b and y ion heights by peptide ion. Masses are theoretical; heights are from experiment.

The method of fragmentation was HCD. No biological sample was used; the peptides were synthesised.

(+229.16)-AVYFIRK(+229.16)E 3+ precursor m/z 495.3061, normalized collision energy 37
[148.060 2] (y1)
[253.163 7] (y2²⁺)
[301.207 30] (b1)
[400.276 64] (b2)
[461.290 5] (y5²⁺)
[490.300 12] (b6²⁺)
[505.318 53] (y2)
[542.821 10] (y6²⁺)
[563.339 100] (b3)
[592.355 18] (y7²⁺)
[710.407 65] (b4)
[823.492 14] (b5)
[921.572 4] (y5)
[979.593 3] (b6)
[1084.635 6] (y6)

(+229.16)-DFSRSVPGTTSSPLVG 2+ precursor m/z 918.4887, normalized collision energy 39
[175.108 18] (y2)
[345.197 89] (b1)
[385.245 19] (y4)
[492.266 17] (b2)
[538.290 8] (b8²⁺)
[579.298 7] (b3)
[588.814 23] (b9²⁺)
[639.338 54] (b10²⁺)
[660.356 6] (y7)
[682.854 69] (b11²⁺)
[726.370 100] (b12²⁺)
[735.399 27] (b4)
[761.404 11] (y8)
[774.896 27] (b13²⁺)
[822.431 29] (b5)
[831.438 42] (b14²⁺)
[921.499 25] (b6)
[1075.573 6] (b8)
[1176.621 7] (b9)
[1364.701 6] (b11)
[1451.733 18] (b12)
[1491.780 8] (y15)

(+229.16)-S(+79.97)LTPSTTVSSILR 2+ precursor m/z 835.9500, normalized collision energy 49
[175.119 100] (y1)
[288.203 17] (y2)
[397.169 16] (b1)
[401.287 9] (y3)
[488.319 11] (y4)
[575.351 10] (y5)
[611.300 2] (b3)
[674.420 5] (y6)
[775.467 5] (y7)
[876.515 3] (y8)
[963.547 5] (y9)
[1060.600 9] (y10)

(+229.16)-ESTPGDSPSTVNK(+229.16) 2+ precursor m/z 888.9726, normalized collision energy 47
[359.213 100] (b1)
[376.276 37] (y1)
[446.245 90] (b2)
[490.319 43] (y2)
[547.292 46] (b3)
[589.387 15] (y3)
[690.435 10] (y4)
[701.367 8] (b5)
[777.467 7] (y5)
[816.394 47] (b6)
[874.520 11] (y6)
[903.426 11] (b7)
[961.552 6] (y7)

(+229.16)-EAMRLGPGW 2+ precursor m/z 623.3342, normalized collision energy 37
[205.097 29] (y1)
[262.119 21] (y2)
[359.171 52] (y3)
[359.213 44] (b1)
[416.193 32] (y4)
[430.250 32] (b2)
[444.252 19] (b6²⁺)
[492.779 8] (b7²⁺)
[521.289 19] (b8²⁺)
[529.277 13] (y5)
[561.290 30] (b3)
[685.378 13] (y6)
[816.419 14] (y7)
[887.456 100] (y8)

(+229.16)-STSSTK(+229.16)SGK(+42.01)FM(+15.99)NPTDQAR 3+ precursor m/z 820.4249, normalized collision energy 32
[175.119 26] (y1)
[246.156 3] (y2)
[317.202 11] (b1)
[374.215 100] (y3)
[418.250 6] (b2)
[489.242 7] (y4)
[505.282 3] (b3)
[525.813 21] (b6²⁺)
[569.329 16] (b7²⁺)
[590.289 3] (y5)
[592.314 3] (b4)
[597.840 6] (b8²⁺)
[682.893 38] (b9²⁺)
[687.342 25] (y6)
[756.427 35] (b10²⁺)
[801.385 14] (y7)
[829.945 13] (b11²⁺)
[886.966 29] (b12²⁺)
[977.996 4] (y15²⁺)
[986.017 5] (b14²⁺)
[1021.512 5] (y16²⁺)
[1043.530 31] (b15²⁺)
[1095.489 4] (y9)
[1107.559 4] (b16²⁺)
[1143.078 7] (b17²⁺)

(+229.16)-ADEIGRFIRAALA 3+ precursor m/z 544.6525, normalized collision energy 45
[203.139 12] (y2)
[301.207 15] (b1)
[416.234 100] (b2)
[436.245 18] (b6²⁺)
[487.798 4] (y9²⁺)
[501.314 8] (y5)
[509.780 8] (b7²⁺)
[544.340 16] (y10²⁺)
[545.277 82] (b3)
[566.322 9] (b8²⁺)
[608.862 21] (y11²⁺)
[658.361 21] (b4)
[666.375 8] (y12²⁺)
[679.891 4] (b10²⁺)
[715.382 6] (b5)
[761.467 20] (y7)

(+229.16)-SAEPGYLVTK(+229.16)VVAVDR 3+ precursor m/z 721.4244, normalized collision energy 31
[175.119 100] (y1)
[290.146 9] (y2)
[317.202 13] (b1)
[388.239 13] (b2)
[389.214 4] (y3)
[460.251 12] (y4)
[508.327 5] (y7²⁺)
[517.282 63] (b3)
[558.851 15] (y8²⁺)
[559.320 11] (y5)
[608.385 13] (y9²⁺)
[614.335 2] (b4)
[658.388 9] (y6)
[664.927 7] (y10²⁺)
[671.356 15] (b5)
[746.458 4] (y11²⁺)
[752.942 19] (b10²⁺)
[774.969 2] (y12²⁺)
[802.477 17] (b11²⁺)
[823.496 54] (y13²⁺)
[834.419 16] (b6)
[852.011 12] (b12²⁺)
[887.529 10] (b13²⁺)
[888.017 12] (y14²⁺)
[923.535 7] (y15²⁺)
[947.504 7] (b7)
[994.577 42] (b15²⁺)
[1015.646 2] (y7)
[1046.572 2] (b8)
[1116.694 5] (y8)
[1215.762 2] (y9)

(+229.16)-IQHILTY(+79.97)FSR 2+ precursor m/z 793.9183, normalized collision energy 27
[175.119 40] (y1)
[262.151 14] (y2)
[343.254 100] (b1)
[409.219 6] (y3)
[468.297 5] (b6²⁺)
[471.313 65] (b2)
[589.812 15] (b7²⁺)
[608.372 37] (b3)
[652.249 8] (y4)
[706.862 8] (b9²⁺)
[721.456 47] (b4)
[753.297 20] (y5)
[834.540 18] (b5)
[866.381 43] (y6)
[935.588 7] (b6)
[979.465 22] (y7)
[1116.524 33] (y8)

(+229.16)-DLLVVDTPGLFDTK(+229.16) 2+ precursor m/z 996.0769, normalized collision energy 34
[345.197 73] (b1)
[376.276 30] (y1)
[458.281 54] (b2)
[477.323 68] (y2)
[571.365 100] (b3)
[592.350 19] (y3)
[670.434 76] (b4)
[739.419 14] (y4)
[769.502 27] (b5)
[852.503 3] (y5)
[884.529 59] (b6)
[909.524 11] (y6)
[985.577 19] (b7)
[1006.577 57] (y7)
[1107.625 41] (y8)
[1222.652 22] (y9)
[1321.720 22] (y10)
[1420.788 8] (y11)
[1533.873 3] (y12)
[1646.957 3] (y13)

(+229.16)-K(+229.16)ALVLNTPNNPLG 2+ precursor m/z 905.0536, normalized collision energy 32
[189.123 10] (y2)
[286.176 85] (y3)
[400.219 15] (y4)
[549.376 63] (b6²⁺)
[587.428 25] (b1)
[599.900 100] (b7²⁺)
[611.315 26] (y6)
[648.426 2] (b8²⁺)
[658.465 18] (b2)
[705.448 41] (b9²⁺)
[712.362 6] (y7)
[762.469 79] (b10²⁺)
[771.549 33] (b3)
[810.995 7] (b11²⁺)
[867.538 5] (b12²⁺)
[870.618 44] (b4)
[983.702 27] (b5)
[1097.745 43] (b6)
[1198.792 39] (b7)
[1409.888 8] (b9)
[1523.931 9] (b10)

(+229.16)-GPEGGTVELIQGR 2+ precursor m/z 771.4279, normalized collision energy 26
[175.119 31] (y1)
[232.140 16] (y2)
[287.192 89] (b1)
[360.199 23] (y3)
[384.244 3] (b2)
[473.283 11] (y4)
[513.287 100] (b3)
[570.308 10] (b4)
[586.367 74] (y5)
[627.330 7] (b5)
[628.336 20] (y12²⁺)
[715.410 10] (y6)
[728.378 11] (b6)
[814.478 7] (y7)
[827.446 15] (b7)
[956.489 49] (b8)
[972.547 7] (y9)
[1029.569 39] (y10)
[1069.573 21] (b9)
[1182.657 20] (b10)
[1255.664 16] (y12)